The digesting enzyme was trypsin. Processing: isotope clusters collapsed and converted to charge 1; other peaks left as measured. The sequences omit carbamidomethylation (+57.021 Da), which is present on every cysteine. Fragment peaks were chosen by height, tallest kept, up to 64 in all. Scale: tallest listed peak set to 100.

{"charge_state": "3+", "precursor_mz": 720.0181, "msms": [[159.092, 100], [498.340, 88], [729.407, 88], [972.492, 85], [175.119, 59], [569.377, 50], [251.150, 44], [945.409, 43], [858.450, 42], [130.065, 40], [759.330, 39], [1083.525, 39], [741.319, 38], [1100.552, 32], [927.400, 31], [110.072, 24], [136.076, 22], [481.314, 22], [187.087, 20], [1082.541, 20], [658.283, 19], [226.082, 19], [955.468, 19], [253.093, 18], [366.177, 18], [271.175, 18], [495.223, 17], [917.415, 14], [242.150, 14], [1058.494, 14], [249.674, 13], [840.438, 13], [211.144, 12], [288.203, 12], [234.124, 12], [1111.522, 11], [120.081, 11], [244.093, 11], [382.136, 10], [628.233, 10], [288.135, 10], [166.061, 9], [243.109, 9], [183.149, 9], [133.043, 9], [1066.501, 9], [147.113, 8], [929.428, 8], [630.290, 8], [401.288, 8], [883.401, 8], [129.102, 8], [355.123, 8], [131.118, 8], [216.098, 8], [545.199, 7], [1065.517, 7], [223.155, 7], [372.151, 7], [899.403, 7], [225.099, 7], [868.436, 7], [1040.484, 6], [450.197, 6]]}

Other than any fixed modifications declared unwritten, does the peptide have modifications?
No, nothing to report.

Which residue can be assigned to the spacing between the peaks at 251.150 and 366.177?
The spacing comes out at 115.027. That corresponds to aspartate (D), residue mass 115.027.

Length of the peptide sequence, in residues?
The peptide has 17 residues.

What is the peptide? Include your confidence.
LHDEYTWLQNECAPLIR
Certainty: high
Alternatives: none

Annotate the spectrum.
159.092 is Imm-W, 498.340 is y4, 729.407 is y6, 972.492 is y8, 175.119 is y1, 569.377 is y5, 251.150 is b2, 945.409 is b7, 858.450 is y7, 759.330 is b6, 1083.525 is y9-NH3, 741.319 is b6-H2O, 1100.552 is y9, 927.400 is b7-H2O, 110.072 is Imm-H, 136.076 is Imm-Y, 481.314 is y4-NH3, 1082.541 is y9-H2O, 658.283 is b5, 226.082 is int. NE-H2O, 955.468 is y8-NH3, 253.093 is int. HD, 366.177 is b3, 271.175 is y2-NH3, 495.223 is b4, 917.415 is a7, 242.150 is int. LQ, 1058.494 is b8, 249.674 is y4++, 840.438 is y7-H2O, 211.144 is int. PL, 288.203 is y2, 244.093 is int. NE, 382.136 is int. HDE, 288.135 is int. TW, 243.109 is int. QN, 183.149 is int. PL-CO, 133.043 is Imm-C(cam), 630.290 is a5, 401.288 is y3, 216.098 is int. NE-CO, 545.199 is int. HDEY, 223.155 is a2, 372.151 is int. QNE, 225.099 is int. HD-CO, 1040.484 is b8-H2O

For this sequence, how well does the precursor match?
The theoretical value, m/z 720.0177, yields a relative error of +0.5 ppm.